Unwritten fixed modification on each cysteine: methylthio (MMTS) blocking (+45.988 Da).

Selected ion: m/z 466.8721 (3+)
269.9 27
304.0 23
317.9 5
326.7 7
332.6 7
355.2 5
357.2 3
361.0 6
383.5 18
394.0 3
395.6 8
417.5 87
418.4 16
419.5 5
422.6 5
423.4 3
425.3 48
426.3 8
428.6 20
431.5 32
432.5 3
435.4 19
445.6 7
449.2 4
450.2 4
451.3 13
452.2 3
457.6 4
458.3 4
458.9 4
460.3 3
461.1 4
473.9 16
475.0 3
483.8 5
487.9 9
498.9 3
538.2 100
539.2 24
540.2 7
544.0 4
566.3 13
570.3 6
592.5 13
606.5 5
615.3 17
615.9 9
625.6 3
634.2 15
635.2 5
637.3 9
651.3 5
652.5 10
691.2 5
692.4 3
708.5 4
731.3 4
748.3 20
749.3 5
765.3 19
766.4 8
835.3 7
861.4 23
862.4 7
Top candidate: CYHAIGGILCEK (high)
Modified residues: only the fixed ones | Chemical formula: C59H95N15O16S4 | Monoisotopic mass: 1397.5964 Da | Error: -1.4 ppm | Cleavages seen: 7 of 11 | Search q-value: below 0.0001 | Protein match: Prefoldin subunit 2 (BEMITA_LOCUS7248, A0A9P0A7Q5) | Position in protein: 63-74 | Taxon: Bemisia tabaci | Order not shown by the fragments: Y2-H3, A4-I5, C10-K12
Peak annotations: y4 2+ 269.9 | y7 2+ 383.5 | y11 3+ 417.5 | y3 425.3 | y3 iso1 426.3 | b8 2+ 431.5 | b3 450.2 | b9 2+ 487.9 | y4 538.2 | y4 iso1 539.2 | b5 634.2 | b5 iso1 635.2 | y5 651.3 | b6 691.2 | b6 iso1 692.4 | y6 708.5 | b7 748.3 | b7 iso1 749.3 | y7 765.3 | y7 iso1 766.4 | b8 861.4 | b8 iso1 862.4

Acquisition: The origin of the sample is Bemisia tabaci. Sample details: material: whole adult insects; medium: cotton seedlings. Digestion of the proteins employed trypsin. Instrument | LTQ Orbitrap Velos. Fragments were measured at unit resolution, so match them within 0.5 m/z.